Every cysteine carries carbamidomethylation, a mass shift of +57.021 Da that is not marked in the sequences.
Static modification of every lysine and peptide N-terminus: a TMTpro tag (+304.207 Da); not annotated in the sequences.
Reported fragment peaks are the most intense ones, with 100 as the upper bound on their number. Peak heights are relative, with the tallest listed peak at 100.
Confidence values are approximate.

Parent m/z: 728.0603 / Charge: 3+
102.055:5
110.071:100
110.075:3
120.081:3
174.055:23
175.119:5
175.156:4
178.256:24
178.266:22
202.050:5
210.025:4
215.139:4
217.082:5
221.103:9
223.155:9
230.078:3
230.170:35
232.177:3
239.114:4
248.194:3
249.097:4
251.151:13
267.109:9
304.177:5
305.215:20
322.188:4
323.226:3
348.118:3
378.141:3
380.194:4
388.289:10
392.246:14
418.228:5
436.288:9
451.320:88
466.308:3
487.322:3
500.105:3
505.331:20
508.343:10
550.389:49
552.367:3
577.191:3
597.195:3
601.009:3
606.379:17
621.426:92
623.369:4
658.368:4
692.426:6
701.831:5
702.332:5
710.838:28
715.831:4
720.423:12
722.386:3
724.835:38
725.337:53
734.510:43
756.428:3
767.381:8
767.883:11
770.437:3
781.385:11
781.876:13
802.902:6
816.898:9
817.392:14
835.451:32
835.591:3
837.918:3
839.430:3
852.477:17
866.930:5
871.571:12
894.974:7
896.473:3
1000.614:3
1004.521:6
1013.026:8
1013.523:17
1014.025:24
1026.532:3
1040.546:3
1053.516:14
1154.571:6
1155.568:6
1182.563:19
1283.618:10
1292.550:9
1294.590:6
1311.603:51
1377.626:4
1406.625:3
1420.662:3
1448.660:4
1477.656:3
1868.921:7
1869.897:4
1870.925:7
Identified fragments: 102.055 -> Imm-E, 110.071 -> Imm-H, 215.139 -> int. LT, 223.155 -> int. HL-CO, 230.078 -> int. ND, 239.114 -> int. EH-CO, 249.097 -> int. EH-H2O, 251.151 -> int. HL, 267.109 -> int. EH, 305.215 -> cleaved tag, 322.188 -> int. HLA, 348.118 -> int. W(diox)E, 380.194 -> int. EHL, 392.246 -> b1, 436.288 -> y5^2, 451.320 -> y1, 487.322 -> b2-H2O, 505.331 -> b2, 550.389 -> y2, 577.191 -> int. NDW(diox)E, 606.379 -> b3, 621.426 -> y3, 692.426 -> a4, 715.831 -> b9-H2O^2, 720.423 -> b4, 722.386 -> precursor-NH3^3, 724.835 -> b9^2, 725.337 -> b9^2 13C, 734.510 -> y4, 781.385 -> b10^2, 816.898 -> b11^2, 817.392 -> b11^2 13C, 835.451 -> b5, 839.430 -> y11^2, 871.571 -> y5, 1000.614 -> y6, 1053.516 -> b6, 1154.571 -> a7, 1155.568 -> a7 13C, 1182.563 -> b7, 1283.618 -> a8, 1311.603 -> b8, 1420.662 -> a9, 1448.660 -> b9
Proposed sequence: SLTNDW(diox)EEHLAVK
Match probability: 90%
Formula: C84[13C]14H154N20[15N]4O31
Theoretical neutral mass: 2181.1563 Da
Precursor mass error: +1.3 ppm
Bond coverage: 12 of 12
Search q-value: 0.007
Organism: Mus musculus
Neutral mass: 2181.159 Da
Residues whose order the peaks leave open: none

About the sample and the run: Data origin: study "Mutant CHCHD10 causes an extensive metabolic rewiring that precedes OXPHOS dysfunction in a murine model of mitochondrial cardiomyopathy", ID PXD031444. The origin of the sample is Mus musculus. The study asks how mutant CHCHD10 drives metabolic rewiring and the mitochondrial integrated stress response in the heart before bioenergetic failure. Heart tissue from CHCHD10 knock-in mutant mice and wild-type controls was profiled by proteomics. The sample: material: heart. Peptides were generated by digestion with trypsin. For these measurements the instrument was Orbitrap Fusion Lumos and fragmentation was done by HCD.